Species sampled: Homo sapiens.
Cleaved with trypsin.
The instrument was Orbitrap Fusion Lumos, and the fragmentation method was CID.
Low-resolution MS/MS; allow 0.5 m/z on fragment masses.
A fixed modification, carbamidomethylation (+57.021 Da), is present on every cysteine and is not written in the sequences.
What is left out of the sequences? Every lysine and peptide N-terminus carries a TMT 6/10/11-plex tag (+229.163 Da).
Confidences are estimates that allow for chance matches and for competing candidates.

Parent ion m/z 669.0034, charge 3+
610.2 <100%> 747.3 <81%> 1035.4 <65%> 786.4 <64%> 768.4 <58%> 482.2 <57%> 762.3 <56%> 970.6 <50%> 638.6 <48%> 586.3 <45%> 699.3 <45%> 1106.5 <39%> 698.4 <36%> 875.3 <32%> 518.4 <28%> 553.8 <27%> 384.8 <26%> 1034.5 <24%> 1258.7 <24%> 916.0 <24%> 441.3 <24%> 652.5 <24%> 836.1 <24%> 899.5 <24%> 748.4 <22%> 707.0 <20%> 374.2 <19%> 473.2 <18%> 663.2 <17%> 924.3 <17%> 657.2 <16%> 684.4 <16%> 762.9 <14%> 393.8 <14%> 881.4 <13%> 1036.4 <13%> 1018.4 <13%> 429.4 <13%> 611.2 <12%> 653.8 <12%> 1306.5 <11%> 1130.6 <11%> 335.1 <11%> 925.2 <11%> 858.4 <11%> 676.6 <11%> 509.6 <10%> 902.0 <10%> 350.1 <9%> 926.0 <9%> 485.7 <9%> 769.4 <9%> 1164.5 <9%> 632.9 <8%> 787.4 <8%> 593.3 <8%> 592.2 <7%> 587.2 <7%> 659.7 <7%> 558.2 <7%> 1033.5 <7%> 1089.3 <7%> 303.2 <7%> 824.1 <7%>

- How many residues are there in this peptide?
  A total of 14 residues.

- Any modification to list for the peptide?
  Nope.

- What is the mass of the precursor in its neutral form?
  (m/z − 1.00728) × 3 = 2003.988 Da.

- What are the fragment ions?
  335.1 [y2], 374.2 [y5 2+], 473.2 [b2], 482.2 [y3], 485.7 [b7 2+], 518.4 [y7 2+], 553.8 [y8 2+], 586.3 [b3], 587.2 [b3 13C], 592.2 [y4-H2O], 593.3 [y4-NH3], 610.2 [y4], 611.2 [y4 13C], 653.8 [y10 2+], 663.2 [precursor-H2O 3+], 698.4 [b10 2+], 699.3 [b4], 747.3 [y5], 748.4 [y5 13C], 762.3 [b11 2+], 768.4 [b5-H2O], 786.4 [b5], 787.4 [b5 13C], 824.1 [y13 2+], 836.1 [b12 2+], 858.4 [y6-NH3], 875.3 [y6], 881.4 [b6-H2O], 899.5 [b6], 916.0 [b13 2+], 970.6 [b7], 1018.4 [y7-NH3], 1035.4 [y7], 1036.4 [y7 13C], 1089.3 [y8-NH3], 1106.5 [y8], 1130.6 [b8], 1258.7 [b9], 1306.5 [y10]

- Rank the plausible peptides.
  1. ENLLSLACQHQFCR (prob. 0.99)